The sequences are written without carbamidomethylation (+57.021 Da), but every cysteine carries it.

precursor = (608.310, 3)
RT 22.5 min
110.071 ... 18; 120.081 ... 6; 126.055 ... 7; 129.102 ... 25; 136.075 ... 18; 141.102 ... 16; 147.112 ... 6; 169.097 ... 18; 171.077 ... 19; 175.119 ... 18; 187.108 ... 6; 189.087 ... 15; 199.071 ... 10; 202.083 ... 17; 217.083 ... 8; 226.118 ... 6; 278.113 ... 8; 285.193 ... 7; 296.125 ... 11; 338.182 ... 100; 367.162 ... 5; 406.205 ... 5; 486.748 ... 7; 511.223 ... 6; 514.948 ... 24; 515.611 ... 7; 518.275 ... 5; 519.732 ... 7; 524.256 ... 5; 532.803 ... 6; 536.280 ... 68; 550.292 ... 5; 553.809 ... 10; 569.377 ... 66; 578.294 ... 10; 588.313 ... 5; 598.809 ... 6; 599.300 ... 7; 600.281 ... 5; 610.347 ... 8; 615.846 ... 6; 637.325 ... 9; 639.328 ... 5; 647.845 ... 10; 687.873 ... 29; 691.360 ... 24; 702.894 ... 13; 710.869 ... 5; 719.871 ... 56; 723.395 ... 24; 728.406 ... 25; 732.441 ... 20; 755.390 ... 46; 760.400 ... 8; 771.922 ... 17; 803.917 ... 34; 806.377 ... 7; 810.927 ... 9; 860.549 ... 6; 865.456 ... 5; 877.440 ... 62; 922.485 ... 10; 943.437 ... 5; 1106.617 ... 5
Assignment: ESPAGSTEGM[+15.9949]KYPIAIR (0.90)
Calculated monoisotopic mass: 1821.8931 Da; Explained intensity: 50%; Observed mass: 1821.908 Da
Explained peaks: Imm-Y 136.075, y1 175.119, a2 189.087, b2-H2O 199.071, b2 217.083, int(PAG) 226.118, y5^2 285.193, b3-H2O 296.125, b4-H2O 367.162, y9^2 532.803, y15^3 536.280, y5 569.377, y10-H2O^2 588.313, y11-CH4SO^2 615.846, y11-NH3^2 639.328, y11^2 647.845, y13-CH4SO^2 687.873, y12^2 691.360, y13-H2O^2 710.869, y13^2 719.871, y14-CH4SO^2 723.395, y6 732.441, y14^2 755.390, y15-CH4SO^2 771.922, y15^2 803.917

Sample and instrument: This one is from Scophthalmus maximus. Sample details: material: liver lipid droplets; time: 48 hours post-injection; treatment: PBS injection (control). Enzymatic digestion was performed using trypsin. The instrument in this experiment was Q Exactive HF; ions were fragmented by HCD.